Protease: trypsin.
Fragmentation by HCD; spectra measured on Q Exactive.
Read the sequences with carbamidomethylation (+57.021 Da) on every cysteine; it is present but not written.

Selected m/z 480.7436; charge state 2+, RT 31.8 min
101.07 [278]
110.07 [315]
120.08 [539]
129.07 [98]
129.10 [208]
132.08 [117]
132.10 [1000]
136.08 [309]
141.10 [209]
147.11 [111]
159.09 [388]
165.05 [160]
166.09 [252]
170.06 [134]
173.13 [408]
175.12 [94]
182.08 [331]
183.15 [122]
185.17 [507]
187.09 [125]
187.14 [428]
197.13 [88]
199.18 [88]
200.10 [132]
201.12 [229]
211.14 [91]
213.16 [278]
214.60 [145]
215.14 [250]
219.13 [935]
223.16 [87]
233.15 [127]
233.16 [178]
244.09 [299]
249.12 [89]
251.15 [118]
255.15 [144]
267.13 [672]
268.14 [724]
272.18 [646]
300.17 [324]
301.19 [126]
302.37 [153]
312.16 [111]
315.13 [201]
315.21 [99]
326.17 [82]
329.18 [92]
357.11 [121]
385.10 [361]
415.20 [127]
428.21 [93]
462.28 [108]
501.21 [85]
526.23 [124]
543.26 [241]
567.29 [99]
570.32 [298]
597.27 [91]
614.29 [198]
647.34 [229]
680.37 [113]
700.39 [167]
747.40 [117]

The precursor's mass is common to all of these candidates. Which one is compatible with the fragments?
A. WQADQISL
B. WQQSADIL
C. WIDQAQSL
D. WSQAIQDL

C, i.e. WIDQAQSL. Ion types: b and y; matched: 3 for A, 1 for B, 6 for C and 1 for D.

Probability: 99%
Peak identities:
101.07 → immonium Q
132.10 → y1
159.09 → immonium W
201.12 → y2-H2O
219.13 → y2
272.18 → a2
300.17 → b2
315.13 → DQA internal
329.18 → y3-H2O
415.20 → b3
428.21 → IDQA internal
526.23 → b4-NH3
543.26 → b4
597.27 → b5-NH3
614.29 → b5